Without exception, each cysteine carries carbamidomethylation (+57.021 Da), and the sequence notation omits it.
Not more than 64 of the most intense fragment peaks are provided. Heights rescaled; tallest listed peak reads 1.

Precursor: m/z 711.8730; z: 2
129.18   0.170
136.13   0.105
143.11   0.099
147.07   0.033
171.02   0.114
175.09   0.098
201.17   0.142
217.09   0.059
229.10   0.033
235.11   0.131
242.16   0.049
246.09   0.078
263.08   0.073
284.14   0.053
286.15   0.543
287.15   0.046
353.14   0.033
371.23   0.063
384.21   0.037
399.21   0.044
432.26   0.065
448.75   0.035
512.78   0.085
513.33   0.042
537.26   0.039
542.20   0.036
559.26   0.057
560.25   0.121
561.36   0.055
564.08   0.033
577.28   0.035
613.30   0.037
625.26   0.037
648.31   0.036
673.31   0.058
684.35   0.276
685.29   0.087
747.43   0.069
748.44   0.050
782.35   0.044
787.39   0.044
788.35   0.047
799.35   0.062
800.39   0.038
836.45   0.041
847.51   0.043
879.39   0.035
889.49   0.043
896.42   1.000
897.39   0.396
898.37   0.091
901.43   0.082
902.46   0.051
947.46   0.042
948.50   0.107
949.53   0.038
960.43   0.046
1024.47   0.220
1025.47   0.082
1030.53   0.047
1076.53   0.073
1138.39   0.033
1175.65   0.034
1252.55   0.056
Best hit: AVDIKPDFAGAYR
Match probability: 98%
Mods: none; Precursor error: +0.8 ppm; Bonds covered: 8 of 12; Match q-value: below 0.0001; Species: Trichodesmium erythraeum; Measured neutral mass: 1421.731 Da; Order taken from the database: A1-V2, A9-Y12
Matched peaks: 175.09 = y1, 537.26 = y5, 684.35 = y6, 799.35 = y7, 896.42 = y8, 448.75 = y8^2, 1024.47 = y9, 512.78 = y9^2, 1252.55 = y11, 171.02 = b2, 286.15 = b3, 399.21 = b4, 782.35 = y7-NH3, 879.39 = y8-NH3, 560.25 = y10-H2O^2, 143.11 = a2, 371.23 = a4, 136.13 = imm(Y), 685.29 = y6 M+1, 800.39 = y7 M+1, 897.39 = y8 M+1, 1025.47 = y9 M+1

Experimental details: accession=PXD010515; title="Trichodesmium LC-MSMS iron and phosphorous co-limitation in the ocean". The sample derives from Trichodesmium erythraeum IMS101. Sample conditions: strain: IMS101. Peptides were produced with trypsin as the protease. Data acquired on Orbitrap Fusion. Low-resolution MS/MS; allow 0.5 m/z on fragment masses.